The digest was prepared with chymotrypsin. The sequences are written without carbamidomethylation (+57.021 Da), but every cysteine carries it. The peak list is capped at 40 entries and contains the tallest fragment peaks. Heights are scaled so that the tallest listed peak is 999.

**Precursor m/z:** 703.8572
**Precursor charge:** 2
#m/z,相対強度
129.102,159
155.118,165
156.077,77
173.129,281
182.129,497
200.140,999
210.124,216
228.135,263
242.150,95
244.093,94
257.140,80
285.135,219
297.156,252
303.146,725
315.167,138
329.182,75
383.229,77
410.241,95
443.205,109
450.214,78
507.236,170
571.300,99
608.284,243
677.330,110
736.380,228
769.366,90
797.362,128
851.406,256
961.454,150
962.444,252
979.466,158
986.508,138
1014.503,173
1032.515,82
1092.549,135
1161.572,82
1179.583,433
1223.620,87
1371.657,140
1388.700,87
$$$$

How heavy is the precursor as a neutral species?
By the relation M = (m/z − 1.00728) × 2, M is 1405.700 Da.

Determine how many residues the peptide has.
12 residues.

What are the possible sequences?
* QVSLQDKTGFHF: 0.99

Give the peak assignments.
200.140 = a2; 303.146 = y2; 1179.583 = y10; 228.135 = b2; 851.406 = y7; 962.444 = y8-NH3; 297.156 = b3-H2O; 608.284 = y5; 736.380 = y6; 285.135 = y2-H2O; 210.124 = b2-H2O; 507.236 = y4; 979.466 = y8; 961.454 = y8-H2O; 315.167 = b3; 1092.549 = y9; 443.205 = int TGFH; 410.241 = b4-H2O; 242.150 = int LQ; 244.093 = int QD; 1223.620 = b11-H2O; 1161.572 = y10-H2O; 450.214 = y3; 329.182 = int SLQ

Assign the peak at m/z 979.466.
m/z 979.466 is y8: the last 8 residues (QDKTGFHF), charge 1+.

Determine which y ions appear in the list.
y2, y3, y4, y5, y6, y7, y8, y9 and y10.

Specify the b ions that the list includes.
b2 and b3.